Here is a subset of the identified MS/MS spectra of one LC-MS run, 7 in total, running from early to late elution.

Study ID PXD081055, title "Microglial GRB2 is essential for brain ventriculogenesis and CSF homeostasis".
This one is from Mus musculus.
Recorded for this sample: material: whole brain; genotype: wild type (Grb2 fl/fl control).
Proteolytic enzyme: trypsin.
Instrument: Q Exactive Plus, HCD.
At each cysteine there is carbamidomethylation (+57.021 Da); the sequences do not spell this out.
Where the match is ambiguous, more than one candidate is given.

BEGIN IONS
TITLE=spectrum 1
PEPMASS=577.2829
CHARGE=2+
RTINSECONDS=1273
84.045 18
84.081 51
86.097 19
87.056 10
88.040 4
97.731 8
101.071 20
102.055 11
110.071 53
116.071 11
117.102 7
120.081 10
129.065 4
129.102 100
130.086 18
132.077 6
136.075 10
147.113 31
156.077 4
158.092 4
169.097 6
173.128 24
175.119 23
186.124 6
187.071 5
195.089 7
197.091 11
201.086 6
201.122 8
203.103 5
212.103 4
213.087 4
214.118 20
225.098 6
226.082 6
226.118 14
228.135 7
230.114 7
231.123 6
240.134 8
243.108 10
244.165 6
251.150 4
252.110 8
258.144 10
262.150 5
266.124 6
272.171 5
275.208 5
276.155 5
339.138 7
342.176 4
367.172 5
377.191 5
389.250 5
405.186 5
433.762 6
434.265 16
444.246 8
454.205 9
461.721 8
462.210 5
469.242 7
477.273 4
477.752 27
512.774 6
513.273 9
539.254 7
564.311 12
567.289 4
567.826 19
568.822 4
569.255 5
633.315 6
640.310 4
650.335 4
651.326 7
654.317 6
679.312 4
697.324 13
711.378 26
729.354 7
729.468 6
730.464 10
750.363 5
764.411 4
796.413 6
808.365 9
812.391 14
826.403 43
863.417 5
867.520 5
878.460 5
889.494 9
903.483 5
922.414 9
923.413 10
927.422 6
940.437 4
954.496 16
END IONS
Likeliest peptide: VNQGTSLSHNP [near certain]
Ions assigned: 84.045 imm(Q-NH3) | 86.097 imm(L/I) | 87.056 imm(N) | 101.071 imm(Q) | 110.071 imm(H) | 116.071 y1 | 186.124 a2 | 197.091 b2-NH3 | 212.103 y2-H2O | 213.087 y2-NH3 | 214.118 b2 | 230.114 y2 | 342.176 b3 | 367.172 y3 | 454.205 y4 | 461.721 y9-H2O²⁺ | 462.210 y9-NH3²⁺ | 567.289 y5 | 654.317 y6 | 812.391 y8 | 923.413 y9-NH3 | 940.437 y9

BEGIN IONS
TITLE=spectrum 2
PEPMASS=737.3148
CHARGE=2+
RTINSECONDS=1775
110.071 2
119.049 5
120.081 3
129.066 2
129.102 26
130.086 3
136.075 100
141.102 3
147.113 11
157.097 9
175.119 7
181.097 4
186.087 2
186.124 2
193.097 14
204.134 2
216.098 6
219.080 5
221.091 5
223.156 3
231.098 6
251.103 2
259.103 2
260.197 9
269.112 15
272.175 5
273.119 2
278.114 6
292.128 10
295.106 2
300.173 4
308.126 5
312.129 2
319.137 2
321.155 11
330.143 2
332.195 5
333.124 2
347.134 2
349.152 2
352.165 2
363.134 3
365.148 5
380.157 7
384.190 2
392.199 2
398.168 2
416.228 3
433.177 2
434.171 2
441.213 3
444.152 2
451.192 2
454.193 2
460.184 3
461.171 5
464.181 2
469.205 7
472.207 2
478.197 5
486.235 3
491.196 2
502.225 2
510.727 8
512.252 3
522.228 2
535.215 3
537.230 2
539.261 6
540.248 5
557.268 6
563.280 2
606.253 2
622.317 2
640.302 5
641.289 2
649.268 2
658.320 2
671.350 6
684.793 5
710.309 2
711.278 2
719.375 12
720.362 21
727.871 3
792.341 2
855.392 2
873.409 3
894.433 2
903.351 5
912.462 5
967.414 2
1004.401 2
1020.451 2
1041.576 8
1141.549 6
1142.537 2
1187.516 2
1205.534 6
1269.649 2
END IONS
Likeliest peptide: GVGSNAATSQM[Oxidation]AGGYS [very likely]
Ions assigned: 129.066 internal AG | 129.102 a2 | 136.075 imm(Y) | 157.097 b2 | 186.087 internal NA | 186.124 a3 | 193.097 internal GY-CO | 216.098 internal SQ | 219.080 internal M[Oxidation]A | 221.091 internal GY | 251.103 y2-H2O | 259.103 internal GSN | 269.112 y2 | 273.119 internal SNA | 278.114 internal GGY | 308.126 y3-H2O | 330.143 internal GSNA | 333.124 internal M[Oxidation]AGG | 349.152 internal AGGY | 363.134 internal SQM[Oxidation] | 365.148 y4-H2O | 398.168 b5-NH3 | 434.171 internal SQM[Oxidation]A | 454.193 y5 | 464.181 internal TSQM[Oxidation] | 469.205 b6-NH3 | 486.235 b6 | 537.230 y6-CH4SO | 539.261 b7-H2O | 540.248 b7-NH3 | 557.268 b7 | 640.302 b8-H2O | 641.289 b8-NH3 | 658.320 b8 | 711.278 y7-H2O | 855.392 b10-H2O | 873.409 b10 | 1020.451 b11 | 1187.516 b14-H2O | 1205.534 b14

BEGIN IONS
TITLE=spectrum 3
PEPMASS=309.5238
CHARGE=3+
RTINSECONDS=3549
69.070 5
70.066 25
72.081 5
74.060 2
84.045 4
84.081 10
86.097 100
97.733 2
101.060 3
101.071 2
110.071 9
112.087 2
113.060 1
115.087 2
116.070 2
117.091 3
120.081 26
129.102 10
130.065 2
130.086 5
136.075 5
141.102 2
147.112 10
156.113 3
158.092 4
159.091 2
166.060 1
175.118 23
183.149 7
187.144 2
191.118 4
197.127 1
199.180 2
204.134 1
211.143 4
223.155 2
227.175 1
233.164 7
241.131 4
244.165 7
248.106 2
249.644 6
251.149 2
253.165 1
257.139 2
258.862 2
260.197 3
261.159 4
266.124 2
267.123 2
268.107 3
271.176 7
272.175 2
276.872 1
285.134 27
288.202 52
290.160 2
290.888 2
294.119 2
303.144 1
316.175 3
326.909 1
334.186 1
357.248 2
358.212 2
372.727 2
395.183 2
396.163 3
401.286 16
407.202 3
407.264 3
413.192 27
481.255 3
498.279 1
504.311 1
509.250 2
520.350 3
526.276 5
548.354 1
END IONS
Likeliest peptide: FHQLILR [near certain]
Ions assigned: 84.045 imm(Q-NH3) | 86.097 imm(L/I) | 101.071 imm(Q) | 110.071 imm(H) | 112.087 imm(R-NH3) | 120.081 imm(F) | 158.092 y1-NH3 | 175.118 y1 | 199.180 internal LI-CO | 227.175 internal LI | 257.139 a2 | 266.124 internal HQ | 267.123 b2-H2O | 271.176 y2-NH3 | 285.134 b2 | 288.202 y2 | 395.183 b3-H2O | 396.163 b3-NH3 | 401.286 y3 | 413.192 b3 | 498.279 a4 | 509.250 b4-NH3 | 526.276 b4

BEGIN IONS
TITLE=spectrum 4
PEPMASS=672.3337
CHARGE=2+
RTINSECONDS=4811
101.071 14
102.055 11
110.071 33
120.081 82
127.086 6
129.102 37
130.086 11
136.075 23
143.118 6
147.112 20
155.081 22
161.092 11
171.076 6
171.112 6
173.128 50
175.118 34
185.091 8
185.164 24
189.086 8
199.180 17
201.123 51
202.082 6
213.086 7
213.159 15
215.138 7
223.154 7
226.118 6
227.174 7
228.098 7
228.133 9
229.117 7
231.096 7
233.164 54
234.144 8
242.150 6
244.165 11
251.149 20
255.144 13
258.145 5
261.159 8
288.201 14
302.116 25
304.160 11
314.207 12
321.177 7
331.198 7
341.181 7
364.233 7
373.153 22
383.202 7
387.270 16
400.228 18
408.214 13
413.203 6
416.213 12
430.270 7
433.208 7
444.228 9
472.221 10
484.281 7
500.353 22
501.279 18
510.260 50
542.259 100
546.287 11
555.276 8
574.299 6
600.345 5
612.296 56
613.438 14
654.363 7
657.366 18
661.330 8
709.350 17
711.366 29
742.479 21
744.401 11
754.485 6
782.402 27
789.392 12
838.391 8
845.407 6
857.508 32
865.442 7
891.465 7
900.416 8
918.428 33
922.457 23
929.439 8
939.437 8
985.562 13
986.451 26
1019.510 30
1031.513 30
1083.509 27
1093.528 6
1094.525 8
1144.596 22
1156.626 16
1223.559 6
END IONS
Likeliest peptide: FLPGM[Oxidation]AVGFSSSK [very likely]
Ions assigned: 120.081 imm(F) | 129.102 y1-H2O | 130.086 y1-NH3 | 147.112 y1 | 228.133 internal AVG | 233.164 a2 | 234.144 y2 | 261.159 b2 | 302.116 internal PGM[Oxidation] | 321.177 y3 | 373.153 internal PGM[Oxidation]A | 472.221 internal PGM[Oxidation]AV | 510.260 y11-CH4SO²⁺ | 542.259 y11²⁺ | 555.276 y5 | 612.296 y6 | 711.366 y7 | 782.402 y8 | 789.392 b8 | 865.442 y9-CH4SO | 922.457 y10-CH4SO | 929.439 y9 | 986.451 y10 | 1019.510 y11-CH4SO | 1083.509 y11

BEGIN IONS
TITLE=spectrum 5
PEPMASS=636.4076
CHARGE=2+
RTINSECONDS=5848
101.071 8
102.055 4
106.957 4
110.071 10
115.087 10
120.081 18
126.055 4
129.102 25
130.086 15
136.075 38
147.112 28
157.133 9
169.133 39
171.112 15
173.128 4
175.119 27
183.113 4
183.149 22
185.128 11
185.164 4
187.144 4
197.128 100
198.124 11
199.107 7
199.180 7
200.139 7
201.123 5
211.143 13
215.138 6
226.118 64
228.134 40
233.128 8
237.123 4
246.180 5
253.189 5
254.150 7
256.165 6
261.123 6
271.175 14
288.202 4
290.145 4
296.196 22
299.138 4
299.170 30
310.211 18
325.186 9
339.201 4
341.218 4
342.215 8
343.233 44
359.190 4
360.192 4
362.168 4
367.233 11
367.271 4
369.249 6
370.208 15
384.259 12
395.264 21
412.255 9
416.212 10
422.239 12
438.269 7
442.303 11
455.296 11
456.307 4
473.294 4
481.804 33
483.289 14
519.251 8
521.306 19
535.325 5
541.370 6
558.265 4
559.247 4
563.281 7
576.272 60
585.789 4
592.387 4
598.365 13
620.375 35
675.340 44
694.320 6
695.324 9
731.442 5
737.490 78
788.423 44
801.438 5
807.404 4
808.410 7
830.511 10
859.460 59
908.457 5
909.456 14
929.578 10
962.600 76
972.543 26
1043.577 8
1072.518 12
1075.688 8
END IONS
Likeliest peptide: VPIPQPVVVPVK [near certain]
Ions assigned: 101.071 imm(Q) | 129.102 y1-H2O | 130.086 y1-NH3 | 147.112 y1 | 169.133 a2 | 197.128 b2 | 246.180 y2 | 296.196 internal PVV | 310.211 b3 | 325.186 internal QPV | 339.201 internal IPQ | 343.233 y3 | 369.249 y7²⁺ | 395.264 internal PVVV | 422.239 internal PQPV | 442.303 y4 | 473.294 y9-NH3²⁺ | 481.804 y9²⁺ | 521.306 internal PQPVV | 535.325 b5 | 541.370 y5 | 620.375 internal PQPVVV | 731.442 b7 | 737.490 y7 | 830.511 b8 | 929.578 b9 | 962.600 y9 | 1075.688 y10
Probable co-eluting peptide: GGLALALVGTQDR (2+, m/z 635.86): 175.119 y1 | 228.134 b3 | 290.145 y2 | 299.170 b4 | 412.255 b5 | 483.289 b6 | 519.251 y4 | 576.272 y5 | 675.340 y6 | 788.423 y7 | 859.460 y8 | 972.543 y9 | 1043.577 y10

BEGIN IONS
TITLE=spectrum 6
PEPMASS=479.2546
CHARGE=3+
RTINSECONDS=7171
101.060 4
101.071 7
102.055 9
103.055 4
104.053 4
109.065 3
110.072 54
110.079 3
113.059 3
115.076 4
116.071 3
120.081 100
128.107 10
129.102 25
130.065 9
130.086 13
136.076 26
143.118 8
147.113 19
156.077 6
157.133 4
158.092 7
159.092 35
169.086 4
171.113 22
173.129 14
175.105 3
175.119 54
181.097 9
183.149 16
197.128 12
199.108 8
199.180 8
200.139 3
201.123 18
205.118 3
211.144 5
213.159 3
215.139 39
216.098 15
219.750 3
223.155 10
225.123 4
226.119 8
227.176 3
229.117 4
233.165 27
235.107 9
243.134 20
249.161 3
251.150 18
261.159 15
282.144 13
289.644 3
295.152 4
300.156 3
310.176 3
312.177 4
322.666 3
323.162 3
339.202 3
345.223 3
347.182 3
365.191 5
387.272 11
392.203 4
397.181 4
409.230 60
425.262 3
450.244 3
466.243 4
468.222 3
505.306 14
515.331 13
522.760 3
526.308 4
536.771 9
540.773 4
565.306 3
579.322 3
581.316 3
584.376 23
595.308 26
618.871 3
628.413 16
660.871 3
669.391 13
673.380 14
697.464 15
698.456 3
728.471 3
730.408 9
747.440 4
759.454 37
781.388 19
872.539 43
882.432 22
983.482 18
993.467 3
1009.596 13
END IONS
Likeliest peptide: ELIPTTWWPHR [near certain]
Ions assigned: 102.055 a1 | 110.072 imm(H) | 158.092 y1-NH3 | 159.092 imm(W) | 175.119 y1 | 205.118 y3²⁺ | 215.139 a2 | 225.123 b2-H2O | 243.134 b2 | 282.144 internal PTT-H2O | 289.644 y4-NH3²⁺ | 295.152 y2-NH3 | 300.156 internal PTT | 312.177 y2 | 392.203 y3-NH3 | 409.230 y3 | 540.773 y8²⁺ | 595.308 y4 | 781.388 y5 | 882.432 y6 | 983.482 y7

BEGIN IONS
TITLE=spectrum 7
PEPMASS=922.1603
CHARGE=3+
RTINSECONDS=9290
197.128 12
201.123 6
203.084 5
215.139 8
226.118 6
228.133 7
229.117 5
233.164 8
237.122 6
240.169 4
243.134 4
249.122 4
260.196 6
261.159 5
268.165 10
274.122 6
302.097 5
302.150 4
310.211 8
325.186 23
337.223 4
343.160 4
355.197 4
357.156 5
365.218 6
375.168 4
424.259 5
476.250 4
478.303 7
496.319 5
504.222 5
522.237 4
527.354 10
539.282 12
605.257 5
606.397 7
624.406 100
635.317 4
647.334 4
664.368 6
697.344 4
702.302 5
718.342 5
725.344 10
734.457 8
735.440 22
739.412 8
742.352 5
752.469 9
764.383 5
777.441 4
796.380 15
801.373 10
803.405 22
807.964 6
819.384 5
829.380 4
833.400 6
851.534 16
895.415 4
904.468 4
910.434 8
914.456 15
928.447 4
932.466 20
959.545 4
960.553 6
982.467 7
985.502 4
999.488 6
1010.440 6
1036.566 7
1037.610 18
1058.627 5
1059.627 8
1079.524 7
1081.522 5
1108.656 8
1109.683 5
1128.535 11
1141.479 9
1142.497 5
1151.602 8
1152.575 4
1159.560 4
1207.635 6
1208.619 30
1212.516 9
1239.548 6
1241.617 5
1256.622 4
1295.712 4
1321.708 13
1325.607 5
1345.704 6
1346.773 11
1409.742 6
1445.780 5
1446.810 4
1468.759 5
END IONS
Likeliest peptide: ITIFGDEGVPVQVDGEAWVQPPGIIK [very likely]
Ions assigned: 197.128 b2-H2O | 215.139 b2 | 260.196 y2 | 268.165 internal PGI | 302.097 internal GDE | 310.211 b3-H2O | 325.186 internal PVQ | 343.160 internal QVD | 365.218 internal PPGI | 478.303 internal PPGII | 527.354 y5 | 539.282 internal PVQVD | 624.406 y6 | 647.334 b6 | 735.440 y7-NH3 | 752.469 y7 | 833.400 b8 | 851.534 y8 | 914.456 b9-H2O | 932.466 b9 | 1037.610 y9 | 1108.656 y10 | 1409.742 y13